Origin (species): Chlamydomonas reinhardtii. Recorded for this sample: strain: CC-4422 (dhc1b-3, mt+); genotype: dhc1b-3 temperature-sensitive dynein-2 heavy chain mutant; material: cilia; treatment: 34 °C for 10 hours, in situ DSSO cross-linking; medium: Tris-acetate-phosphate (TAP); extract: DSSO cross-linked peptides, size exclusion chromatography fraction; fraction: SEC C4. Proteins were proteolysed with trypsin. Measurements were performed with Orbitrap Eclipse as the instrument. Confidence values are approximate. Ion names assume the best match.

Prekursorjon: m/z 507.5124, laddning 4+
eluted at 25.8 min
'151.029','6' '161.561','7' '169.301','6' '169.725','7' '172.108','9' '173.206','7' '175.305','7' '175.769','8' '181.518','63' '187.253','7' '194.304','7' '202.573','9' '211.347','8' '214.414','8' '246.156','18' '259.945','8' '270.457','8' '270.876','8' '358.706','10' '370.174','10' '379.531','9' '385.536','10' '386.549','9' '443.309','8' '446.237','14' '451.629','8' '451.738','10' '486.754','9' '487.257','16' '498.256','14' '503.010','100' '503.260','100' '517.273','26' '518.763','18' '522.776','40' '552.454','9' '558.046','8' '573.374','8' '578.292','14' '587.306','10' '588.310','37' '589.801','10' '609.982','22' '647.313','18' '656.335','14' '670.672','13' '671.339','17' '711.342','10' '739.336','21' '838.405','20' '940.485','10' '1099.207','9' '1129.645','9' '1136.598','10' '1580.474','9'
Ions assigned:
a_2	172.108
y_2	246.156
y_7 2+	358.706
b_7-NH3 2+	370.174
y_4	446.237
y_9 2+	451.738
y_10 2+	487.257
parent-H2O 4+	503.010
parent-NH3 4+	503.260
y_5	517.273
b_10-H2O 2+	518.763
y_11 2+	522.776
y_12-NH3 2+	578.292
y_6	588.310
b_12-H2O 2+	589.801
y_18 3+	609.982
b_13-H2O 2+	647.313
b_7-NH3	739.336
b_8-NH3	838.405
Best candidate: QAAAREEVQAAADKAAAEAR [90%]
Modified residues: none | Molecular formula: C82H139N29O31 | Error: +0.6 ppm | Bonds covered: 9 of 19 | Protein: Uncharacterized protein (CHLRE_12g561400v5, A0A2K3D5G8) | Position in protein: 129-148 | Observed mass: 2026.020 Da